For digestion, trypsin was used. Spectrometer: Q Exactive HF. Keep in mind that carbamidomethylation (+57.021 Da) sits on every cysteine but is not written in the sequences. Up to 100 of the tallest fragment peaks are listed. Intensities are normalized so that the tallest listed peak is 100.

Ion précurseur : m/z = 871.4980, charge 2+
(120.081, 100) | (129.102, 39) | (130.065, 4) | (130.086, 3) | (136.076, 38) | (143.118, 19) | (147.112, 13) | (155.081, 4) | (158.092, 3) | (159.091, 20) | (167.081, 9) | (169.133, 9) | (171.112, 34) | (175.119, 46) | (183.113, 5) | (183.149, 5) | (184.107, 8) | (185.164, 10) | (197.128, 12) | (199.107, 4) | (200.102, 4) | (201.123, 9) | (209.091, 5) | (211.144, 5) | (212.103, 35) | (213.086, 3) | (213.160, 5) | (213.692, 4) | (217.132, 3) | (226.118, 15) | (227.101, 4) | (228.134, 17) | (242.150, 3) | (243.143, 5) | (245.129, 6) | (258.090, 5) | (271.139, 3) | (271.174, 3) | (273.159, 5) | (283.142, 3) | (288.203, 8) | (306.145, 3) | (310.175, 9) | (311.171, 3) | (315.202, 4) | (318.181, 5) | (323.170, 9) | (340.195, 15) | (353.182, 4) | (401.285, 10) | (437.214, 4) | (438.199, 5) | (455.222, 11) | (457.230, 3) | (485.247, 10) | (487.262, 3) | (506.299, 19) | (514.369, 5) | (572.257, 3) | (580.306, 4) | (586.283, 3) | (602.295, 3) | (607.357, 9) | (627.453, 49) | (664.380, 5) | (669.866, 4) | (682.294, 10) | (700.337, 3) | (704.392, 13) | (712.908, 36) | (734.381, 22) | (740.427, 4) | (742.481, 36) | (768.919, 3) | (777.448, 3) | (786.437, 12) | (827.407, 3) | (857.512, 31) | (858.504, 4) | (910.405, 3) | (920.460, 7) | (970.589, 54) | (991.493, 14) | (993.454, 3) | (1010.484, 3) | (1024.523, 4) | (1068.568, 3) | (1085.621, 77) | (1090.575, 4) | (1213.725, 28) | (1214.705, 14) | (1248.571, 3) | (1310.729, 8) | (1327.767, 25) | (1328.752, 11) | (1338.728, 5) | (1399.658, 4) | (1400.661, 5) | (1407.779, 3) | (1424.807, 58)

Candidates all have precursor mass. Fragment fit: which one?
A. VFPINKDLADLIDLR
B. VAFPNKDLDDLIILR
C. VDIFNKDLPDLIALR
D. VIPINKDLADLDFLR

Selected: B, VAFPNKDLDDLIILR. Matches (b and y ions) = 2 for A, 18 for B, 2 for C and 3 for D.

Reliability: firm, 99%
Assigned peaks:
mz,ion
120.081,imm(F)
143.118,a2
158.092,y1-NH3
171.112,b2
175.119,y1
184.107,int. PN-CO
212.103,int. PN
217.132,int. FP-CO
243.143,int. NK
245.129,int. FP
271.174,y2-NH3
288.203,y2
318.181,b3
340.195,int. PNK
401.285,y3
455.222,int. PNKD
457.230,int. LDDL
487.262,int. FPNK
514.369,y4
607.357,y10^2+
627.453,y5
664.380,y11^2+
704.392,y12-NH3^2+
712.908,y12^2+
742.481,y6
777.448,y13-H2O^2+
786.437,y13^2+
857.512,y7
970.589,y8
1085.621,y9
1213.725,y10
1310.729,y11-NH3
1327.767,y11
1407.779,y12-NH3
1424.807,y12